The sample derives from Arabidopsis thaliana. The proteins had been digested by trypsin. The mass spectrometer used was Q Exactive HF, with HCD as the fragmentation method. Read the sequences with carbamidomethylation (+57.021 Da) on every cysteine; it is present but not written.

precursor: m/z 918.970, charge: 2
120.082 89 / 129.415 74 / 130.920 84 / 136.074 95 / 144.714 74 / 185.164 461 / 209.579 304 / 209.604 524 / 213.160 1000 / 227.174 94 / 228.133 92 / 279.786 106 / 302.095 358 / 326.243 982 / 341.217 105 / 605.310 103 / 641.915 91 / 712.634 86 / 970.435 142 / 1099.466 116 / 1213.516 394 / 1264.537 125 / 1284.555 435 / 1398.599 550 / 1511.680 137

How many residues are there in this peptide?
16 residues long.

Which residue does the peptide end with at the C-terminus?
K, that is, lysine.

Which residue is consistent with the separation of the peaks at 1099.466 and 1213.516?
Measured gap 114.050 versus residue mass 114.043: a match to asparagine (N).

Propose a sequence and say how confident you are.
LVILNANESDYTDLEK (90%)

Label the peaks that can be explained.
136.074 -> imm. Y; 185.164 -> a2; 213.160 -> b2; 227.174 -> int IL; 228.133 -> int LN; 326.243 -> b3; 341.217 -> int ILN; 605.310 -> y5; 970.435 -> y8; 1099.466 -> y9; 1213.516 -> y10; 1284.555 -> y11; 1398.599 -> y12; 1511.680 -> y13

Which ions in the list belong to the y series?
y5, y8, y9, y10, y11, y12 and y13.

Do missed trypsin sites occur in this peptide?
Missed sites: 0.

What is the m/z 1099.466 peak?
The identity of the m/z 1099.466 peak is y9: the last 9 residues (ESDYTDLEK), charge 1+.

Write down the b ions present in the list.
b2 and b3.